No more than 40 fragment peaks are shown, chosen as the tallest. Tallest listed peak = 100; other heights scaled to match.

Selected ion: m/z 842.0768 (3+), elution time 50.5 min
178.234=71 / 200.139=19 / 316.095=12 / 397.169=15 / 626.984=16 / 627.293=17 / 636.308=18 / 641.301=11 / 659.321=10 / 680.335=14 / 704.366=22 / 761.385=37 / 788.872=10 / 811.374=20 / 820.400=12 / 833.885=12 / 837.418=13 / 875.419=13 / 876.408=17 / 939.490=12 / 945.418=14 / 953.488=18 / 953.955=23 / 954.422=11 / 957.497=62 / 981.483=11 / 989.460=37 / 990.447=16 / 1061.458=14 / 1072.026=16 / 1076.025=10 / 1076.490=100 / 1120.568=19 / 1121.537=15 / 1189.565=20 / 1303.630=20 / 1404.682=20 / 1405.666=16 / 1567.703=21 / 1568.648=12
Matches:
#1 KAFLEDGPVYTNISGGPHMIENL and a sodium ion in place of a proton (+21.982 Da), position not fixed by the fragments [0.90]
Protein match: PrxR (A0A0A7U1B7)
Peak annotations:
mz,ion
200.139,b2
397.169,y3
641.301,y5
659.321,b12-H2O++
704.366,b6
761.385,b7
833.885,y15++
875.419,y7
939.490,b9-H2O
957.497,b9
989.460,y9
1076.490,y10
1120.568,b10
1189.565,y11
1303.630,y12
1404.682,y13
1567.703,y14

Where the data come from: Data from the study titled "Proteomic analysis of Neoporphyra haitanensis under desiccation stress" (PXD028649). The sample under study is from Pyropia haitanensis. The study asks how the intertidal red alga Neoporphyra haitanensis responds at the protein level to desiccation and rehydration cycling. Thalli were air-dried to set relative water contents and then rehydrated. These runs compare fully hydrated thalli with thalli dried to 5% relative water content, using label-free proteomics. Experimental condition: material: thalli; treatment: desiccation to 5% relative water content. Enzyme: trypsin. The measurements used Orbitrap Fusion Lumos as the mass spectrometer and HCD for fragmentation.